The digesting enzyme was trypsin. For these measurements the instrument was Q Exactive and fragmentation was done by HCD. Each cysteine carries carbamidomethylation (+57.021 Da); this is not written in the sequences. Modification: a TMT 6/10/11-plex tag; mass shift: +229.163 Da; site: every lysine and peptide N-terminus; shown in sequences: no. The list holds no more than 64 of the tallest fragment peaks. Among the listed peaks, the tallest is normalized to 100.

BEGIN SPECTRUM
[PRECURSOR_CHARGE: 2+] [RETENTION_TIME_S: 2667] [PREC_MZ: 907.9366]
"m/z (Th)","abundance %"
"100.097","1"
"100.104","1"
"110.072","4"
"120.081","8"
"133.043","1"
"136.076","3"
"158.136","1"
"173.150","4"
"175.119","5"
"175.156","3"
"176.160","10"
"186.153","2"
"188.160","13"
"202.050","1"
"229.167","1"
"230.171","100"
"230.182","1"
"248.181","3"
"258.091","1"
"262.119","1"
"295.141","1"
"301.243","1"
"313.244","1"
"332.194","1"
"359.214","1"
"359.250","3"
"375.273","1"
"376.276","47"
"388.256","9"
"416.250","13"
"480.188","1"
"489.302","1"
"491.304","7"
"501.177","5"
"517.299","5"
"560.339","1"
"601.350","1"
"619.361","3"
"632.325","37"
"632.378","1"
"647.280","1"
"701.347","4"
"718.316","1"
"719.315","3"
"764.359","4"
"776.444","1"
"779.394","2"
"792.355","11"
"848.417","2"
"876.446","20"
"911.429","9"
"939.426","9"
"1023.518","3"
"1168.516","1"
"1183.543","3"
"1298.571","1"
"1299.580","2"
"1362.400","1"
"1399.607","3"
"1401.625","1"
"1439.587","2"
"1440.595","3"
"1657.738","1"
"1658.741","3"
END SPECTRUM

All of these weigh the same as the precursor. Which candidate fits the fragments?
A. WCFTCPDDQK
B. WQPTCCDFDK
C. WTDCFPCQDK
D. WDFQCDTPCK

C.

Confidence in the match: confident
Interpreted peaks: imm(F) at 120.08, imm(C(cam)) at 133.04, tag ion at 230.17, int. PC at 258.09, y1-NH3 at 359.25, y1 at 376.28, a1 at 388.26, b1 at 416.25, a2 at 489.30, y2 at 491.30, int. PCQD at 501.18, b2 at 517.30, y3-H2O at 601.35, y3 at 619.36, b3 at 632.33, a4 at 764.36, y4 at 779.39, b4 at 792.36, y5 at 876.45, a5 at 911.43, b5 at 939.43, y6 at 1023.52, y7 at 1183.54, y8 at 1298.57, y9 at 1399.61, b9 at 1439.59, b9 iso1 at 1440.60